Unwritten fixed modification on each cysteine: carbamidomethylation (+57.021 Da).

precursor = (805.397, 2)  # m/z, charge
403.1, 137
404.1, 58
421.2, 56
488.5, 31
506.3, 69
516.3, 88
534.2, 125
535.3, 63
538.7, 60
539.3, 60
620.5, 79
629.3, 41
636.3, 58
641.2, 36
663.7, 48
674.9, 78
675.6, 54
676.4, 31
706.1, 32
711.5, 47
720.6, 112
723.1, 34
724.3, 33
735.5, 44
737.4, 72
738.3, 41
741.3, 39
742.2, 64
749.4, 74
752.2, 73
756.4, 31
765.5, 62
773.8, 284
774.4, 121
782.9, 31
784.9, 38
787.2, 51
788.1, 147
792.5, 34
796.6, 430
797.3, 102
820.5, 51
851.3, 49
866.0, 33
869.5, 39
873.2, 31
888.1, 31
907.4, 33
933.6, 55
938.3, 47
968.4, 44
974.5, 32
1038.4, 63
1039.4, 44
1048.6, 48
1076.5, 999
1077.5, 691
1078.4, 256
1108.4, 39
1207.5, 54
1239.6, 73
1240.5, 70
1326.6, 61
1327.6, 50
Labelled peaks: y5 636.3 | y6 737.4 | y9 1076.5 | y9^2+ 538.7 | y10 1239.6 | y11 1326.6 | y11^2+ 663.7 | y12^2+ 720.6 | b5 534.2 | b9 974.5 | b5-H2O 516.3 | a5 506.3 | precursor-H2O^2+ 796.6 | precursor-NH3^2+ 797.3 | y6 isotope 738.3 | y9 isotope 1077.5 | y10 isotope 1240.5 | y11 isotope 1327.6
ID: LGISYPELTDM(ox)QAR - 90%
PTMs: oxidation on M11
Intensity explained: 52%
Bonds covered: 6 of 13
Taxon: Ceratopteris richardii

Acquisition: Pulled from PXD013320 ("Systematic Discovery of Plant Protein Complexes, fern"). The sample was obtained from Ceratopteris richardii. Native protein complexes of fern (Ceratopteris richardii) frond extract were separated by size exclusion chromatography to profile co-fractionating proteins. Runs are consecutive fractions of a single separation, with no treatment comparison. Sample details: run type: fraction series; material: frond extract; extract: native extract, size exclusion chromatography. Proteolytic enzyme: trypsin. Instrument | Orbitrap Fusion. Fragment m/z values are accurate only to about 0.5.